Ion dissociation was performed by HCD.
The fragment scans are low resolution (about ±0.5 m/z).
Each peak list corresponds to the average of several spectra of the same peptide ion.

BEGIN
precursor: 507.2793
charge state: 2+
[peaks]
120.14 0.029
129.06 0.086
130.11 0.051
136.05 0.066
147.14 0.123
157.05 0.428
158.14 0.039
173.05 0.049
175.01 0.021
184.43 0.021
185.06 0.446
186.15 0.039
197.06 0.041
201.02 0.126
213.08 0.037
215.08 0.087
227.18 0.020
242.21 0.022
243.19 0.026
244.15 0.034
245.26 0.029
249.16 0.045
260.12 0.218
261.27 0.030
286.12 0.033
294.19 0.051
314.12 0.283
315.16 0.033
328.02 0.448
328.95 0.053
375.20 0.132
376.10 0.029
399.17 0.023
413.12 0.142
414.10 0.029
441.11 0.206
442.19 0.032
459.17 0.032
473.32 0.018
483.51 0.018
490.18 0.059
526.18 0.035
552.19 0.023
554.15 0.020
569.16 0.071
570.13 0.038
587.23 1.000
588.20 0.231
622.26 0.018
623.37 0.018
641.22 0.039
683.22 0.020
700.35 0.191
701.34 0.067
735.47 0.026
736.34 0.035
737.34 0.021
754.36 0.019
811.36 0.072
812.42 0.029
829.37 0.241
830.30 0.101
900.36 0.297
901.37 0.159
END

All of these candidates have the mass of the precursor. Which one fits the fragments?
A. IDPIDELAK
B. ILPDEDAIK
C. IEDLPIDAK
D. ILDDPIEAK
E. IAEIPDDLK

Best fit: E

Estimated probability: 99%
Labelled peaks: y1 +K 147.14, y2 +L 260.12, y3 +D 375.20, y4 +D 490.18, y5 +P 587.23, y5 2+ 294.19, y6 +I 700.35, y7 +E 829.37, y8 +A 900.36, b2 +IA 185.06, b3 +E 314.12, b7 754.36, y1-H2O 129.06, y2-H2O 242.21, y2-NH3 243.19, y5-H2O 569.16, y6-NH3 683.22, y7-H2O 811.36, b7-H2O 736.34, a2 157.05, a3 286.12, a4 399.17, y3 isotope 376.10, y5 isotope 588.20, y6 isotope 701.34, b7-H2O isotope 737.34, y7 isotope 830.30, y8 isotope 901.37